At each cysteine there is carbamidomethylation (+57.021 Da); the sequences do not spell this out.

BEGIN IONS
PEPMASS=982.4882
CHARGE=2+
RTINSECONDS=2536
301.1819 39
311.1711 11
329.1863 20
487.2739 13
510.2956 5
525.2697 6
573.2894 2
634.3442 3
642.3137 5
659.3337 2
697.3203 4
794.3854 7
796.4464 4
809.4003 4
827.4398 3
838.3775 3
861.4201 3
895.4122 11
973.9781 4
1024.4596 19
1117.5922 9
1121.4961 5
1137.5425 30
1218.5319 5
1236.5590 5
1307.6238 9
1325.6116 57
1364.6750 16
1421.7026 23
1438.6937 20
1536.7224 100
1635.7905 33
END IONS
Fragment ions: {"y3": 301.18, "y4": 487.27, "y5": 634.34, "y7": 895.41, "y8": 1024.46, "y9": 1137.54, "y11": 1307.62, "y12": 1364.68, "y13": 1421.70, "y14": 1536.72, "y15": 1635.79, "b3": 329.19, "b9": 827.44, "b3-H2O": 311.17, "b5-H2O": 525.27, "b8-NH3": 697.32, "b9-H2O": 809.40, "parent-NH3++": 973.98}
Candidate: QSLVN(+0.98)GGGIIETCFWPGK 99%
Theoretical neutral mass: 1962.9509 Da | Error: +5.5 ppm | Share of listed intensity explained: 72% | Bond coverage: 11 of 17

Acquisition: The specimen is from Arabidopsis thaliana. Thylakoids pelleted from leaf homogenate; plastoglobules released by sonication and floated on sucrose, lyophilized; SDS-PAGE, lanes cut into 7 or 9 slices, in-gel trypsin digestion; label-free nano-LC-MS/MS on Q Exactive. Peptides were produced with trypsin as the protease. The peptides were measured on Q Exactive.